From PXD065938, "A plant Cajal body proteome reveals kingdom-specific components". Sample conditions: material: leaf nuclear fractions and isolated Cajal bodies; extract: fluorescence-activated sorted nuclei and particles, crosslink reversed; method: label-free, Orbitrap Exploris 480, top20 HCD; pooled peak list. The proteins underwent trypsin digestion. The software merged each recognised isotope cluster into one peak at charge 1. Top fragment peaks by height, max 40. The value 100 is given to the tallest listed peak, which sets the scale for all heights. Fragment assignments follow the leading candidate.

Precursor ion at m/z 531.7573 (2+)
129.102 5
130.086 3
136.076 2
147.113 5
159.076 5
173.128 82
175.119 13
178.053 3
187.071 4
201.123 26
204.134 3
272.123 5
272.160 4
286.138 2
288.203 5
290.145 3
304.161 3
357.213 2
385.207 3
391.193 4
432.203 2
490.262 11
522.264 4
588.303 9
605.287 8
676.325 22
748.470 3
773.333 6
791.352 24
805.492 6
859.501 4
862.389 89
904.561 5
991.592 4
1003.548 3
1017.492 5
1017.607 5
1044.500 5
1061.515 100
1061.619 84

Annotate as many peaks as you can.
y8 at 862.389, a2 at 173.128, b2 at 201.123, y7 at 791.352, y6 at 676.325, y1 at 175.119, y4 at 490.262, y5 at 605.287, int(AD-CO) at 159.076, y3 at 391.193, b3 at 272.160, int(AD) at 187.071, y2 at 304.161, int(ADV) at 286.138

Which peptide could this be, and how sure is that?
SIADADVSQ[+0.9840]R
Conf.: almost certain
Other possibilities: -